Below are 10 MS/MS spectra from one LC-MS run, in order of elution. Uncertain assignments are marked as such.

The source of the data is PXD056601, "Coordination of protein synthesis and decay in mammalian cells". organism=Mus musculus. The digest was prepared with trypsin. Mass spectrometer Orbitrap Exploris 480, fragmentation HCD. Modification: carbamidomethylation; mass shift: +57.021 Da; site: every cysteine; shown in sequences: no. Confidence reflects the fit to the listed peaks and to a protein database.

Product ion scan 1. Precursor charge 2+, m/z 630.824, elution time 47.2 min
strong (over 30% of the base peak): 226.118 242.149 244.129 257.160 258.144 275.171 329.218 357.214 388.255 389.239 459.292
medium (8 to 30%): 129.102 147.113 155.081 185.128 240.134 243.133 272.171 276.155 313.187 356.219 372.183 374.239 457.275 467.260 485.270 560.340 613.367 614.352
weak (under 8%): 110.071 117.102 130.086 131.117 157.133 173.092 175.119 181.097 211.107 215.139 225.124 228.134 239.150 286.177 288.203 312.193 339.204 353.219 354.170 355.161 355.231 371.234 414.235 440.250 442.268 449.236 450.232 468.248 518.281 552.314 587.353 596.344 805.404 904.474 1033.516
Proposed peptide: VQEVQ(+0.98)QVSTNK
Conf.: 30%
Close rivals: VQEVQQ(+0.98)VSTNK [25%]; something unlisted [45%]
Peak annotations (first sequence):
  129.102 y1-H2O
  130.086 y1-NH3
  147.113 y1
  211.107 b2-NH3
  228.134 b2
  244.129 y2-NH3
  449.236 y4
  805.404 y7
  904.474 y8
  1033.516 y9

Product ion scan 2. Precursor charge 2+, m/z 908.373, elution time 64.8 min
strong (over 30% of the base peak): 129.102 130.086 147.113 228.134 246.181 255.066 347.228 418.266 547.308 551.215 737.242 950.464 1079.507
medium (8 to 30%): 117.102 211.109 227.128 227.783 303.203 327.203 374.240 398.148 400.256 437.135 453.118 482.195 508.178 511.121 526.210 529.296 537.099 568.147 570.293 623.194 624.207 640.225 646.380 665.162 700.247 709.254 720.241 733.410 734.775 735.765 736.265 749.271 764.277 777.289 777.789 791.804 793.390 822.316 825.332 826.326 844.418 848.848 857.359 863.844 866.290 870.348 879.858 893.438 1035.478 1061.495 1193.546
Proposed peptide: VQVQDNEGCSVEATVK with an iron(III) ion in place of three protons (+52.911 Da); the site is not settled
Conf.: 90%
Close rivals: n/a
Peak annotations:
  129.102 y1-H2O
  130.086 y1-NH3
  147.113 y1
  211.109 b2-NH3
  228.134 b2
  246.181 y2
  327.203 b3
  347.228 y3
  400.256 y4-H2O
  418.266 y4
  529.296 y5-H2O
  547.308 y5
  623.194 b5
  646.380 y6
  733.410 y7
  736.265 y13-H2O^2
  737.242 b6
  866.290 b7
  893.438 y8
  950.464 y9
  1061.495 y10-H2O
  1079.507 y10
  1193.546 y11

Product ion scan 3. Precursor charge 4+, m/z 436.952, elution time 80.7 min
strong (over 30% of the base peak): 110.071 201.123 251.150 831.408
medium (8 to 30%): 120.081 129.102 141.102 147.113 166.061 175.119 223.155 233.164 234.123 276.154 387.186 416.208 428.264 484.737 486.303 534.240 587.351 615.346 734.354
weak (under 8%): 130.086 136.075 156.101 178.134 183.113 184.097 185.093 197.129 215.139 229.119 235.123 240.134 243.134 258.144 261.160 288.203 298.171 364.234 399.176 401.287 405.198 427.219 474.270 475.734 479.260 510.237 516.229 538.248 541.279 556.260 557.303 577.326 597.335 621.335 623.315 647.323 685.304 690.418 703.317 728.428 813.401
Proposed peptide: Q(+0.98)LSADSAEAHSLNMNR
Conf.: 65%
Close rivals: something unlisted [35%]
Peak annotations:
  110.071 H immonium
  175.119 y1
  215.139 a2
  243.134 b2
  516.229 b5
  534.240 y4
  647.323 y5
  734.354 y6

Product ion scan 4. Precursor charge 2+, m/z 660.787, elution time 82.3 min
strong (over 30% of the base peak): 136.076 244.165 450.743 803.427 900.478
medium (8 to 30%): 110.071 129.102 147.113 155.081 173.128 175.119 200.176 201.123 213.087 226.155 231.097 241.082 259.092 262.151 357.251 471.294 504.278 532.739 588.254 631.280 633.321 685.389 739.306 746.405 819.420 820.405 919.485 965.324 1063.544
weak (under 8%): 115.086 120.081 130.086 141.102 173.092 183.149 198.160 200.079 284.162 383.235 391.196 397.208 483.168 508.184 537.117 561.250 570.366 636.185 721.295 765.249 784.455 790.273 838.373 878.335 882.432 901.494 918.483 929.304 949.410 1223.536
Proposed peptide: AEGPEVDVNLPK + an iron(III) ion in place of three protons (+52.911 Da) (site open)
Conf.: 90%
Close rivals: n/a
Peak annotations:
  129.102 y1-H2O
  130.086 y1-NH3
  147.113 y1
  173.092 a2
  226.155 y2-H2O
  244.165 y2
  357.251 y3
  471.294 y4
  537.117 b5
  570.366 y5
  636.185 b6
  685.389 y6
  784.455 y7

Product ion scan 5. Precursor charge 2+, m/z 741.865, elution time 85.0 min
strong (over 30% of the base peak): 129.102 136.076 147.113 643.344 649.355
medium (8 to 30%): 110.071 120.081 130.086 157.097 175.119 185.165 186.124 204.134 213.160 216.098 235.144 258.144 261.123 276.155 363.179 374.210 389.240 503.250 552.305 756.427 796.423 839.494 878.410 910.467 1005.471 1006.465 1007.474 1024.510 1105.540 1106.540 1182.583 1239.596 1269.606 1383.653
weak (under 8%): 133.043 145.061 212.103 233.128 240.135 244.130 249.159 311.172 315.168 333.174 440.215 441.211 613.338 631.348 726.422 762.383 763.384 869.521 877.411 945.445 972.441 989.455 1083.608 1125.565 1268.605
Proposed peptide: VGSGGTNNFPYLEK
Conf.: 75%
Close rivals: something unlisted [25%]
Peak annotations:
  120.081 F immonium
  129.102 a2
  130.086 y1-NH3
  136.076 Y immonium
  145.061 int GS
  147.113 y1
  157.097 b2
  216.098 int TN
  233.128 int PY-CO
  244.130 b3
  258.144 y2-H2O
  261.123 int PY
  276.155 y2
  374.210 int PYL
  389.240 y3
  441.211 b6-H2O
  503.250 int PYLE
  552.305 y4
  631.348 y5-H2O
  649.355 y5
  796.423 y6
  910.467 y7
  1007.474 y8-NH3
  1024.510 y8
  1125.565 y9
  1182.583 y10
  1239.596 y11
  1383.653 y13

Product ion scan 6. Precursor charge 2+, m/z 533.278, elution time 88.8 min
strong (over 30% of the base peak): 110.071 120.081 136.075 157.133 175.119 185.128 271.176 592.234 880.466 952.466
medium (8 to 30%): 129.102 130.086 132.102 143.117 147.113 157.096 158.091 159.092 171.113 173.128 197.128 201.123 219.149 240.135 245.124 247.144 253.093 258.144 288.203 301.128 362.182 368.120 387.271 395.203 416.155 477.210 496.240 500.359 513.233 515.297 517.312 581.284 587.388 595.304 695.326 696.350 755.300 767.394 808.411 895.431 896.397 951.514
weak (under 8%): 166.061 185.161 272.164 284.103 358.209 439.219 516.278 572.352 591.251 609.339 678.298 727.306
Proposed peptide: IGSLNWGYR
Conf.: 99%
Close rivals: n/a
Molecular formula: C49H72N14O13
Intensity explained: 30%
Order taken from the database: G7-Y8
Peak annotations:
  136.075 Y immonium
  143.117 a2
  158.091 y1-NH3
  159.092 W immonium
  171.113 b2
  175.119 y1
  240.135 b3-H2O
  258.144 b3
  395.203 y3
  439.219 y7-H2O^2
  581.284 y4
  678.298 y5-NH3
  695.326 y5
  808.411 y6
  895.431 y7
  952.466 y8

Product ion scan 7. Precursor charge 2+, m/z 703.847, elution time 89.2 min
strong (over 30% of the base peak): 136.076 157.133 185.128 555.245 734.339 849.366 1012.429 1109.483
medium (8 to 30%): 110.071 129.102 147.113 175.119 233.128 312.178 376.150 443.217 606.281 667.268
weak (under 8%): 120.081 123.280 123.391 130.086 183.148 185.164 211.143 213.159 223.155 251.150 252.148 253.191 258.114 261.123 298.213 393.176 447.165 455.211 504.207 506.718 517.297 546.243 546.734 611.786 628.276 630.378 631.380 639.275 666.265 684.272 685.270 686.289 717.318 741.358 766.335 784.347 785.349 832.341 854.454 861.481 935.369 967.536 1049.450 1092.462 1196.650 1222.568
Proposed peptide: ALLPYDQYMHR
Conf.: 99%
Close rivals: n/a
Molecular formula: C64H95N17O17S
Intensity explained: 81%
Order taken from the database: A1-L2
Peak annotations:
  110.071 H immonium
  136.076 Y immonium
  157.133 a2
  175.119 y1
  183.148 int LP-CO
  185.128 b2
  211.143 int LP
  233.128 int PY-CO
  261.123 int PY
  298.213 b3
  312.178 y2
  376.150 int PYD
  443.217 y3
  504.207 int PYDQ
  506.718 y7^2
  546.243 y8-H2O^2
  546.734 y8-NH3^2
  555.245 y8^2
  606.281 y4
  611.786 y9^2
  667.268 int PYDQY
  717.318 y5-NH3
  734.339 y5
  832.341 y6-NH3
  849.366 y6
  1012.429 y7
  1092.462 y8-NH3
  1109.483 y8
  1222.568 y9

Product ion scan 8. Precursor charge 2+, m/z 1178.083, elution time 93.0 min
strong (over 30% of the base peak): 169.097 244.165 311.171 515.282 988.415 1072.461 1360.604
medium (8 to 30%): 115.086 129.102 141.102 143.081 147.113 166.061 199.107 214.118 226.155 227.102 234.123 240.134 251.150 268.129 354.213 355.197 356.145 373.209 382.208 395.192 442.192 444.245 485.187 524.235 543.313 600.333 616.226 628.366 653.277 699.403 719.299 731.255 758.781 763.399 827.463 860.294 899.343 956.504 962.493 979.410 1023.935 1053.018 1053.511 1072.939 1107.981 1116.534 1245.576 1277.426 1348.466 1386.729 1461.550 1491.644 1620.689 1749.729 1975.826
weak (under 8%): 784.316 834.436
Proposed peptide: IHPATGDYNPDLVQAYGPGLEK
Conf.: 90%
Close rivals: n/a
Molecular formula: C106H159N27O34
Intensity explained: 12%
Order taken from the database: I1-H2, P3-N9, P10-V13, P18-E21
Peak annotations:
  129.102 y1-H2O
  147.113 y1
  251.150 b2
  543.313 y5
  600.333 y6
  763.399 y7
  834.436 y8
  962.493 y9
  1053.018 y20^2
  1053.511 y20^2 iso1
  1386.729 y13

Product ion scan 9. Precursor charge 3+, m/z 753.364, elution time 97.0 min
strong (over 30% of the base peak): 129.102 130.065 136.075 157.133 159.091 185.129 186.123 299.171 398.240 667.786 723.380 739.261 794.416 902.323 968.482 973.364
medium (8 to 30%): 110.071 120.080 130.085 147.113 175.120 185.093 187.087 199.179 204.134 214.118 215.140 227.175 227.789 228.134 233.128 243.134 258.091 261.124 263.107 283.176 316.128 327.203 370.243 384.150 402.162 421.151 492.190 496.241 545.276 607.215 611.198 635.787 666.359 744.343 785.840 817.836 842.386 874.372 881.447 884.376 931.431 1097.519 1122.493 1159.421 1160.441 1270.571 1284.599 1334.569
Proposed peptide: AINVLLEGNPDTHSW(+31.99)EM(+15.99)VGK
Conf.: 85%
Close rivals: something unlisted [15%]
Molecular formula: C97H152N26O34S
Intensity explained: 43%
Order taken from the database: A1-I2, E7-N9, P10-D11, T12-H13, S14-V18
Peak annotations:
  110.071 H immonium
  129.102 y1-H2O
  130.085 y1-NH3
  147.113 y1
  157.133 a2
  159.091 W immonium
  185.129 b2
  186.123 y2-H2O
  204.134 y2
  299.171 b3
  327.203 int INV
  370.243 a4
  384.150 int GNPD
  398.240 b4
  635.787 y11-CH4SO^2
  667.786 y11^2
  785.840 y14-CH4SO^2
  817.836 y14^2
  842.386 y15-CH4SO^2
  874.372 y15^2
  884.376 y7
  1122.493 y9
  1270.571 y11-CH4SO
  1334.569 y11

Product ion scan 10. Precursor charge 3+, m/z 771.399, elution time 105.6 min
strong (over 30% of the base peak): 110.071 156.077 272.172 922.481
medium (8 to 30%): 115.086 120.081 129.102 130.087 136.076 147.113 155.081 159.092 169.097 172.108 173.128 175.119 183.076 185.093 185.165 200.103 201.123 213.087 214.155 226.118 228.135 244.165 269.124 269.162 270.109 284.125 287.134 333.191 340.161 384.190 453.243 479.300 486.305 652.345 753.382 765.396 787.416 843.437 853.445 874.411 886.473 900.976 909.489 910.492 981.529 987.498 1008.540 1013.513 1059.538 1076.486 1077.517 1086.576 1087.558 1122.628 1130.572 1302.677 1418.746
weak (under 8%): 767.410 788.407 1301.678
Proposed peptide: QASPQNLGSSGLLHPQMSPLLH
Conf.: 90%
Close rivals: n/a
Molecular formula: C100H162N30O31S
Intensity explained: 41%
Order taken from the database: Q1-A2, N6-L7, G8-L13, P15-S18, P19-L20
Peak annotations:
  110.071 H immonium
  156.077 y1
  172.108 a2
  183.076 b2-NH3
  200.103 b2
  269.124 b3-H2O
  269.162 y2
  270.109 b3-NH3
  287.134 b3
  340.161 int PQN
  384.190 b4
  453.243 int PQNL
  479.300 y4
  765.396 prec-H2O^3
  787.416 y15^2
  900.976 y17^2
  922.481 y8
  1059.538 y9